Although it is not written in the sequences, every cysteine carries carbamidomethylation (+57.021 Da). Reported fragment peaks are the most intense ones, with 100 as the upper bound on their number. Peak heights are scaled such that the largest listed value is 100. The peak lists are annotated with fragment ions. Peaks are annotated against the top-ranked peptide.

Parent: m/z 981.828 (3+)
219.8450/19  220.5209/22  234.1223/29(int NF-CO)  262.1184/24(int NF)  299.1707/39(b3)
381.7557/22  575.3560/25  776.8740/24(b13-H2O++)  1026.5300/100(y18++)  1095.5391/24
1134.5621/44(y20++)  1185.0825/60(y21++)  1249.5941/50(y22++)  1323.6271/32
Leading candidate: IANFETSEPVYYRAEPVGCTATILNK
Probability correct: 60%
Competing matches: none
Precursor neutral mass: 2942.462 Da

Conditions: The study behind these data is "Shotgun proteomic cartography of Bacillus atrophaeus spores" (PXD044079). The sample was prepared from Bacillus atrophaeus ATCC 9372. Conditions of this sample: strain: ATCC 9372; material: spores; extract: SDS-PAGE single band, trypsin digest. Proteins were subjected to digestion with trypsin. Mass spectrometer: Q Exactive HF.